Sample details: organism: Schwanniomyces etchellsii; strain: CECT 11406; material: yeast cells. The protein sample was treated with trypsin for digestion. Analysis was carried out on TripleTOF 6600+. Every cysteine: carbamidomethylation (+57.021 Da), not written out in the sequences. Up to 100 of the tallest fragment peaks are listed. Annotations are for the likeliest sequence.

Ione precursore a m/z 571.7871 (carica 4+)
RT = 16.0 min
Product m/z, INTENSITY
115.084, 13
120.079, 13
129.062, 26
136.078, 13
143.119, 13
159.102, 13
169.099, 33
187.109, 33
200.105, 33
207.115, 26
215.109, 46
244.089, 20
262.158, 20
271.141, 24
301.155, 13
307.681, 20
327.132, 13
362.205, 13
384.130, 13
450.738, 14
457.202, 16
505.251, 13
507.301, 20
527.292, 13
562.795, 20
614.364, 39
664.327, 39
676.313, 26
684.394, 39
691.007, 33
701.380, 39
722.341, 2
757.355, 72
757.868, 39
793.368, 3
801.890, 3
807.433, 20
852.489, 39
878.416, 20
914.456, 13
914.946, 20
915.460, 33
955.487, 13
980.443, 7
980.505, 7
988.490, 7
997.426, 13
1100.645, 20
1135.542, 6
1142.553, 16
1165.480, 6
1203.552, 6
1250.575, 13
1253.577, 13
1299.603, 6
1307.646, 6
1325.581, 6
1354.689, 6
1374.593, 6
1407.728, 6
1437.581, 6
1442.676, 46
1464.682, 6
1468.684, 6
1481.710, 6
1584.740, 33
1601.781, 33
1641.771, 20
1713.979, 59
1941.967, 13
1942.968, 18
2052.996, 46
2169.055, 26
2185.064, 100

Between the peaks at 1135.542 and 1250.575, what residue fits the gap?
Observed 115.033, residue mass 115.027, matched to aspartate (D).

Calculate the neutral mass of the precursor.
Evaluating 4 × (m/z − 1.00728) gives 2283.119 Da.

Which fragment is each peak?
{"y3 +TNK": 362.205, "y9": 1135.542, "y10 +D": 1250.575, "y11^2+ +T": 676.313, "y12 +L": 1464.682, "y13 +H": 1601.781, "y15^2+ +NL": 914.946, "y16 +L": 1941.967, "y18 +DQ": 2185.064, "y6-17": 701.380, "y8-18": 988.490, "y13-17": 1584.740, "y17-17": 2052.996, "a2": 187.109, "y16 isotope": 1942.968}

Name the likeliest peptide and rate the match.
VDQLNLHLTDEQCKEVTNK
Match probability: 99%

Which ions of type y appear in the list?
y3, y9, y10, y11, y12, y13, y15, y16 and y18.

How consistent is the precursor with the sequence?
Expected m/z 571.7864; deviation +1.2 ppm.

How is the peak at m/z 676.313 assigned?
mz=676.313; ion=y11^2+; description=the last 11 residues (TDEQCKEVTNK), charge 2+